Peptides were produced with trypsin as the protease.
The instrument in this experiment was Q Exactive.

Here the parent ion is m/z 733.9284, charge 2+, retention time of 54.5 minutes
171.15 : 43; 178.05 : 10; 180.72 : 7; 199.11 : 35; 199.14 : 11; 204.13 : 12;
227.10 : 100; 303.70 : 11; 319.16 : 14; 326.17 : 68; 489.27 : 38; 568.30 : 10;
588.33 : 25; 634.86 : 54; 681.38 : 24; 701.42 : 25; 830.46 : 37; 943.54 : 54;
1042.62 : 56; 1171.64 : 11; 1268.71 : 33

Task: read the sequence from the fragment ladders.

Precursor m/z = 733.9284, charge = 2+, neutral mass = 1465.842 Da.

Here is the y series, read from the C-terminus and starting from water plus a proton (19.018):
y2 204.13: +185.11 = a gap consistent with G + K
y3 319.16: +115.03 = D
y5 489.27: +170.11 = a gap consistent with A + V, or G + L/I
y6 588.33: +99.06 = V
y7 701.42: +113.09 = L/I
y8 830.46: +129.04 = E
y9 943.54: +113.08 = L/I
y10 1042.62: +99.08 = V
y11 1171.64: +129.02 = E
y12 1268.71: +97.07 = P
MH+ exceeds the last y ion by 198.14, corresponding to maybe V + V

Putting the steps together: [198.14]PEVLELV[170.11]D[185.11]. This is not a full sequence. L = Leu or Ile.

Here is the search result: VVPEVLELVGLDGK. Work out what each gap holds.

198.14 Da is VV, whose residues add up to 198.137.
170.11 Da is GL, whose residues add up to 170.106.
185.11 Da is GK, whose residues add up to 185.116.
Peptide mass: 1465.839 Da (calculated).

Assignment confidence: 99%
Labelled peaks: 171.15 is a2, 199.11 is int. PE-CO, 199.14 is b2, 204.13 is y2, 227.10 is int. PE, 319.16 is y3, 326.17 is int. VPE, 489.27 is y5, 568.30 is int. PEVLE, 588.33 is y6, 634.86 is y12++, 681.38 is int. PEVLEL, 701.42 is y7, 830.46 is y8, 943.54 is y9, 1042.62 is y10, 1171.64 is y11, 1268.71 is y12